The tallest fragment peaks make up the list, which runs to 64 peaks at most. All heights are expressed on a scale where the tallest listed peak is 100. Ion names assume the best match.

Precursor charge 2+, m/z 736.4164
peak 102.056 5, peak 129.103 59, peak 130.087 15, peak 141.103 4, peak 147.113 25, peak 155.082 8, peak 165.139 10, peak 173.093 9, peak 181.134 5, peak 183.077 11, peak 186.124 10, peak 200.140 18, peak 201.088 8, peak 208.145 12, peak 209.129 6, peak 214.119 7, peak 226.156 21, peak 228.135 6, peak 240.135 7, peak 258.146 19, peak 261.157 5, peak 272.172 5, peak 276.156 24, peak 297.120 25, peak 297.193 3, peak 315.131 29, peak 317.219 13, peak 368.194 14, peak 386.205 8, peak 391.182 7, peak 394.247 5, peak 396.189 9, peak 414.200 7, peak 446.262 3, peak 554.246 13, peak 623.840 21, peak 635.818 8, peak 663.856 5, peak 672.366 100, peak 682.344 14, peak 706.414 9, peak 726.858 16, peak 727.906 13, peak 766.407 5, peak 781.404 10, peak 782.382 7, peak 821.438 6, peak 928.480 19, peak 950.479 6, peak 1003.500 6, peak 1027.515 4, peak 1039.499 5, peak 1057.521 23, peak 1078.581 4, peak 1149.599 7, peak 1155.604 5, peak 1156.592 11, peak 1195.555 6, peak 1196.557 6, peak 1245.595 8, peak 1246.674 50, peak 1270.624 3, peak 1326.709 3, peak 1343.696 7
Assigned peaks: 147.113: y1, 317.219: y3, 446.262: y4, 706.414: y6, 821.438: y7, 950.479: y8, 1078.581: y9, 1246.674: y11, 623.840: y11 2+, 672.366: y12 2+, 226.156: b2, 394.247: b4, 766.407: b7, 1155.604: b10, 129.103: y1-H2O, 130.087: y1-NH3, 1326.709: y12-NH3, 663.856: y12-NH3 2+, 208.145: b2-H2O, 209.129: b2-NH3, 727.906: p-NH3 2+, 200.140: int(AK), 240.135: int(KE-H2O), 258.146: int(KE), 297.193: int(PAK), 102.056: immonium E
Possible peptides:
  KPPAKEDFLEGLK - 99%
Elemental formula: C68H110N16O20
Theoretical neutral mass: 1470.8082 Da
Source protein: EF-hand domain-containing protein (NEMVEDRAFT_v1g160634, A7RMQ2)
Protein's organism: Nematostella vectensis
Residues whose order the peaks leave open: P3-A4, F8-L9, G11-L12

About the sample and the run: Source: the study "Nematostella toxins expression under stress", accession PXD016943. Species sampled: Nematostella vectensis. The proteins underwent trypsin digestion. Note that the data were acquired on Q Exactive with HCD fragmentation.